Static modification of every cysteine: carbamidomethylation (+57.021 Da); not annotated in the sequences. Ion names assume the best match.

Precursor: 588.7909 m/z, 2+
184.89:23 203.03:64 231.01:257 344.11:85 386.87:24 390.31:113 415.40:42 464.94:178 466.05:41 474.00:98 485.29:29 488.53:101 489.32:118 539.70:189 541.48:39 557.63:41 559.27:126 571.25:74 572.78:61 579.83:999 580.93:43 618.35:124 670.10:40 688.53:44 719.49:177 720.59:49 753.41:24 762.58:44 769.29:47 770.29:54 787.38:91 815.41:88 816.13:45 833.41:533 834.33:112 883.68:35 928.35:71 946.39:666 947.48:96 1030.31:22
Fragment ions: {"390.31": "y3", "489.32": "y4", "618.35": "y5", "719.49": "y6", "833.41": "y7", "946.39": "y8", "474.00": "y8(2+)", "231.01": "b2", "344.11": "b3", "559.27": "b5", "688.53": "b6", "787.38": "b7", "1030.31": "b9", "815.41": "y7-18", "928.35": "y8-18", "464.94": "y8-18(2+)", "769.29": "b7-18", "770.29": "b7-17", "203.03": "a2", "579.83": "precursor-18(2+)", "720.59": "y6+i", "834.33": "y7+i", "947.48": "y8+i"}
Candidate sequences: {"SE(+14.02)INTEVNEK": "good"}
Mods: methylation on E2 | Error: +0.2 ppm | Share of listed intensity explained: 82% | Source protein: Centrosomal protein of 97 kDa (CEP97, Q8IW35) | Protein positions: 469-478 | Protein's organism: Homo sapiens | Observed mass: 1175.567 Da | Residues the ladder does not order: S1-E2, N8-E9

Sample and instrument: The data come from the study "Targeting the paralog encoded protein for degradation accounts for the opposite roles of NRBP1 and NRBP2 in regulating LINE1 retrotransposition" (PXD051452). The sample analysed here came from Homo sapiens. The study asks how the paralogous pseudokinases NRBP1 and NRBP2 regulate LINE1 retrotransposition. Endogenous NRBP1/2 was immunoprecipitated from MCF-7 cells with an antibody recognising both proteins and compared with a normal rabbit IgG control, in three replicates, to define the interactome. Recorded for this sample: strain: MCF-7; material: cells; extract: immunoprecipitate, in-gel trypsin digest. Enzymatic digestion was performed using trypsin. Fragment masses are of low resolution, good to about 0.5 m/z.